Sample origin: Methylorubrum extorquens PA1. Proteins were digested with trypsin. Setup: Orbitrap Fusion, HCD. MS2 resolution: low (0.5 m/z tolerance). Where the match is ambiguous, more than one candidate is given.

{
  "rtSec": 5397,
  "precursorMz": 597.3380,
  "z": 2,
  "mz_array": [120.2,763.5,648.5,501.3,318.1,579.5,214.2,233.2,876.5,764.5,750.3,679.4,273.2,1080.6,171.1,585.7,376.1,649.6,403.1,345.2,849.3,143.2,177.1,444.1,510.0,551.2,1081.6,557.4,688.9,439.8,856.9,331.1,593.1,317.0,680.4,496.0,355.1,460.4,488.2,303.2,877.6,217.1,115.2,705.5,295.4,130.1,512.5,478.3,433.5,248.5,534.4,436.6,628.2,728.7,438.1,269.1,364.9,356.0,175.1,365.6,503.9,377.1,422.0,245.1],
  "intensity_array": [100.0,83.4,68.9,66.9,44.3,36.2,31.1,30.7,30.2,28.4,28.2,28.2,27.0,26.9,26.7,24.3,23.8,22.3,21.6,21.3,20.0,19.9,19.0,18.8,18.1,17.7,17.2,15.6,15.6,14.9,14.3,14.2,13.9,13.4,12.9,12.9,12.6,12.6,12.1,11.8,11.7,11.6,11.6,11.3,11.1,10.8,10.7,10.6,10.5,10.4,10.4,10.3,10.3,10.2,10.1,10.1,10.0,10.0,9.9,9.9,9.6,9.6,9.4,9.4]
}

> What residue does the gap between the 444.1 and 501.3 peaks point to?
Gap of 57.2 observed, consistent with residue mass 57.0 for glycine (G).

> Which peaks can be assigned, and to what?
175.1: y(1)+
331.1: y(3)+
444.1: y(4)+
501.3: y(5)+
648.5: y(6)+
763.5: y(7)+
876.5: y(8)+
512.5: y(9)++
1080.6: y(10)+
171.1: b(2)+
318.1: b(3)+
750.3: b(7)+
214.2: y(2)-H2O+
143.2: a(2)+
120.2: immonium F
649.6: y(6)+ iso1
764.5: y(7)+ iso1
877.6: y(8)+ iso1
1081.6: y(10)+ iso1

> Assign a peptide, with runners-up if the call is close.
{"IGFIDFGIVGR": "99%"}